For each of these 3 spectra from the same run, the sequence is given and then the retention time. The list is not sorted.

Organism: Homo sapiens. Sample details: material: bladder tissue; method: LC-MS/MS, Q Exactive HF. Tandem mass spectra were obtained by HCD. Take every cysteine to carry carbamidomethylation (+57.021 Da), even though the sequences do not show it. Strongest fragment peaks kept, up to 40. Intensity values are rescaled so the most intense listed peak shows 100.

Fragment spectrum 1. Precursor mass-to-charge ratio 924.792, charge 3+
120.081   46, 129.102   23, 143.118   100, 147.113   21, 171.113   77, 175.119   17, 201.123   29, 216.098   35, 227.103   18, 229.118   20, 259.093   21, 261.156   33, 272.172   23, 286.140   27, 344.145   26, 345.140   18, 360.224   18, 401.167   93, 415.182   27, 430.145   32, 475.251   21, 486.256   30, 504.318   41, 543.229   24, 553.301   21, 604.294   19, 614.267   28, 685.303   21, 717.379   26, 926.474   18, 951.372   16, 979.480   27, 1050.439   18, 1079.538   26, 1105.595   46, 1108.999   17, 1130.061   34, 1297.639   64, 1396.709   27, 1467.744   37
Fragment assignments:
m/z 147.113: y1 +K
m/z 261.156: y2 +N
m/z 360.224: y3 +V
m/z 475.251: y4 +D
m/z 604.294: y5 +E
m/z 717.379: y6 +L
m/z 1297.639: y11
m/z 1396.709: y12 +V
m/z 1467.744: y13 +A
m/z 979.480: y17^2+
m/z 1079.538: y19^2+ +SI
m/z 1130.061: y20^2+ +T
m/z 171.113: b2 +AV
m/z 286.140: b3 +D
m/z 401.167: b4 +D
m/z 129.102: y1-H2O
m/z 143.118: a2
m/z 201.123: int SI
m/z 229.118: int DI
m/z 344.145: int DDI
m/z 120.081: immonium F
Proposed peptide: AVDDITSIDDFLAVSENHILEDVNK
Confidence: 99%
Alternative assignments: -
Elution time: 105.3 minutes

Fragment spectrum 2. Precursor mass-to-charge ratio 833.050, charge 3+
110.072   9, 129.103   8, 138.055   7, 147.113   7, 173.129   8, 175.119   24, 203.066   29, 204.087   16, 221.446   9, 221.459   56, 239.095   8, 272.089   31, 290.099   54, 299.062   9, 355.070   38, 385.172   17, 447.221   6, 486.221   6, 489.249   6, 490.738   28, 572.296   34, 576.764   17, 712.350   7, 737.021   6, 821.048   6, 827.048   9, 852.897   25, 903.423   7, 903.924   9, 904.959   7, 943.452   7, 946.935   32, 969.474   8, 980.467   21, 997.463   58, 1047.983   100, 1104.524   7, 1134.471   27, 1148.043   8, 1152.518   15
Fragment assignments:
m/z 175.119: y1 +R
m/z 572.296: y4 +PYH
m/z 447.221: y7^2+ +PSH
m/z 980.467: y8 +S
m/z 490.738: y8^2+
m/z 1152.518: y10 +GD
m/z 576.764: y10^2+
m/z 852.897: y15^2+
m/z 903.423: y16^2+ +T
m/z 946.935: y17^2+ +S
m/z 997.463: y18^2+ +T
m/z 1047.983: y19^2+ +T
m/z 1104.524: y20^2+ +L
m/z 1148.043: y21^2+ +S
m/z 203.066: b2 +SD
m/z 290.099: b3 +S
m/z 272.089: b3-H2O
m/z 385.172: b4-H2O
m/z 486.221: b5-H2O
m/z 827.048: precursor-H2O^3+
m/z 110.072: immonium H
m/z 903.924: y16^2+ isotope
Proposed peptide: SDSLTTSTPRPSN[+0.9840]GDSPSHPYHR
Confidence: 99%
Alternative assignments: -
Elution time: 30.3 minutes

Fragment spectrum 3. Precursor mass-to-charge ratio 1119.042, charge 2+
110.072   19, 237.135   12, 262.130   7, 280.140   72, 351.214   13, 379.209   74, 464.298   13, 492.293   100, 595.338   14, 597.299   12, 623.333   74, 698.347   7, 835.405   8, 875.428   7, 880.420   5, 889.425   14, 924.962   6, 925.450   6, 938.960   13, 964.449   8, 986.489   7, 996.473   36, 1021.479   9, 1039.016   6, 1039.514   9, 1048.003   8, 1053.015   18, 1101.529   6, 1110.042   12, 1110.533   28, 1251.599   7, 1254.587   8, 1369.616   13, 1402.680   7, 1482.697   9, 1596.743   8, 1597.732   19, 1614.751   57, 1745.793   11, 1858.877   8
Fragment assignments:
m/z 597.299: y5
m/z 698.347: y6 +T
m/z 835.405: y7 +H
m/z 964.449: y8 +E
m/z 1251.599: y11 +STV
m/z 1614.751: y14 +PHE
m/z 1745.793: y15 +M
m/z 1858.877: y16 +L
m/z 1048.003: y18^2+ +HV
m/z 280.140: b3 +AAH
m/z 379.209: b4 +V
m/z 492.293: b5 +L
m/z 623.333: b6 +M
m/z 986.489: b9 +PHE
m/z 1402.680: b13
m/z 889.425: b16^2+ +HTH
m/z 938.960: b17^2+ +V
m/z 996.473: b18^2+ +D
m/z 1053.015: b19^2+ +I
m/z 1596.743: y14-H2O
m/z 1597.732: y14-NH3
m/z 262.130: b3-H2O
m/z 880.420: b16-H2O^2+
m/z 351.214: a4
m/z 464.298: a5
m/z 595.338: a6
m/z 1110.042: precursor-H2O^2+
m/z 1110.533: precursor-NH3^2+
m/z 237.135: int HV
m/z 110.072: immonium H
Proposed peptide: AAHVLMPHESTVEHTHVDIN
Confidence: 99%
Alternative assignments: -
Elution time: 39.6 minutes